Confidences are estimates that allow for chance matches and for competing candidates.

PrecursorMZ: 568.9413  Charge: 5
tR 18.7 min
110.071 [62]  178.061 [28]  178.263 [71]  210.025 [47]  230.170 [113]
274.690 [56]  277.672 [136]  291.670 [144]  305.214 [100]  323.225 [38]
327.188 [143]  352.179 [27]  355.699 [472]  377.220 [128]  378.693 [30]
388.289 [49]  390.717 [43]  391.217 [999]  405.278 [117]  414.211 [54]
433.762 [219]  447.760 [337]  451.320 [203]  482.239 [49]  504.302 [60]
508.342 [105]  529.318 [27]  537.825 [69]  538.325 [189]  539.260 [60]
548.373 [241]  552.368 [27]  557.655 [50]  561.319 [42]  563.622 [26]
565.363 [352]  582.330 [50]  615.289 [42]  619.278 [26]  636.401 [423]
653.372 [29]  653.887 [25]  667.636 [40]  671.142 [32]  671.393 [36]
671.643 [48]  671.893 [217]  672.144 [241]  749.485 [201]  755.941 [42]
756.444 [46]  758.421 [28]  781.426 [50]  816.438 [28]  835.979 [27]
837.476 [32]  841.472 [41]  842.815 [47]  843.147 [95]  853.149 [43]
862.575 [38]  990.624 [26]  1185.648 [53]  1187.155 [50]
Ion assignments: y1 +K(+304.21) = 451.32; y2 +T = 552.37; y8(2+) = 755.94; y8(3+) = 504.30; b9(2+) = 835.98; b9(3+) = 557.66; intact tag = 305.21; y8(2+) isotope = 756.44
Top candidate: (+304.21)-RPENPK(+304.21)PQDGK(+304.21)ETK(+304.21)
Est. probability: 90%
Alternative assignments: none
Error: +1.4 ppm | Share of listed intensity explained: 8% | Bonds covered: 4 of 13 | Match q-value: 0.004 | Protein match: Y-box-binding protein 1 (Ybx1, P62960) | Protein's organism: Mus musculus | Observed mass: 2839.670 Da | Stretches of unproven order: R1-K6, P7-D9, G10-E12

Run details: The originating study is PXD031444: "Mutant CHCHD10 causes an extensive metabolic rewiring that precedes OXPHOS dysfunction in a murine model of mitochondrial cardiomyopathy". The specimen is from Mus musculus. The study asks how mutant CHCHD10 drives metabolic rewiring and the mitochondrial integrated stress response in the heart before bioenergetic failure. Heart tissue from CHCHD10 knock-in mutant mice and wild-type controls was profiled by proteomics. Proteins were cut into peptides with trypsin. Spectra were recorded on Orbitrap Fusion Lumos using HCD fragmentation.